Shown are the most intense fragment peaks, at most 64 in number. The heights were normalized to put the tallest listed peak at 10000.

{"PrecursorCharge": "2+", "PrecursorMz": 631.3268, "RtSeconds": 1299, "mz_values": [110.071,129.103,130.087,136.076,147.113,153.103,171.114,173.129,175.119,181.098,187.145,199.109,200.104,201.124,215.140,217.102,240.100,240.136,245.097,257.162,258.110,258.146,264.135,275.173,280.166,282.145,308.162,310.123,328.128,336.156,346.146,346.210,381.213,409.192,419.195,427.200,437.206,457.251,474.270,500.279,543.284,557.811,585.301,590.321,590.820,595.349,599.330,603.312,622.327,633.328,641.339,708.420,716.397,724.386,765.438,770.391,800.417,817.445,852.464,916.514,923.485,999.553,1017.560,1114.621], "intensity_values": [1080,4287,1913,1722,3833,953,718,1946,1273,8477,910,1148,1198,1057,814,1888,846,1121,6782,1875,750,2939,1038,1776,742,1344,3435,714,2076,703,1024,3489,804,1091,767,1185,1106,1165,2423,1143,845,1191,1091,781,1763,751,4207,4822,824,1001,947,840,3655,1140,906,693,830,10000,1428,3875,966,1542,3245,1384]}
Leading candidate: M[Oxidation]PTVTIEQAQK (almost certain)
Modifications: oxidation on M1; Formula: C53H92N14O19S; Monoisotopic mass: 1260.6384 Da; Error: +0.5 ppm; Explained intensity: 78%; Cleavages seen: 10 of 10; Measured neutral mass: 1260.639 Da; Stretches of unproven order: none
Fragment ions: 129.103 y(1)-H2O | 130.087 y(1)-NH3 | 147.113 y(1) | 171.114 int. PT-CO | 173.129 int. TV-CO | 181.098 b(2)-CH4SO | 187.145 int. TI-CO | 199.109 int. PT | 200.104 int. QA | 201.124 int. TV | 215.140 int. TI | 217.102 a(2) | 240.100 int. EQ-H2O | 245.097 b(2) | 257.162 y(2)-H2O | 258.110 int. EQ | 258.146 y(2)-NH3 | 275.173 y(2) | 282.145 b(3)-CH4SO | 346.146 b(3) | 346.210 y(3) | 381.213 b(4)-CH4SO | 427.200 b(4)-H2O | 474.270 y(4) | 500.279 y(9)-H2O^2 | 557.811 y(10)^2 | 585.301 y(5)-H2O | 595.349 b(6)-CH4SO | 599.330 parent-CH4SO^2 | 603.312 y(5) | 622.327 parent-H2O^2 | 641.339 b(6)-H2O | 716.397 y(6) | 724.386 b(7)-CH4SO | 800.417 y(7)-NH3 | 817.445 y(7) | 916.514 y(8) | 923.485 b(9)-CH4SO | 999.553 y(9)-H2O | 1017.560 y(9) | 1114.621 y(10)

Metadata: Digestion enzyme: trypsin. For these spectra the fragmentation method was HCD.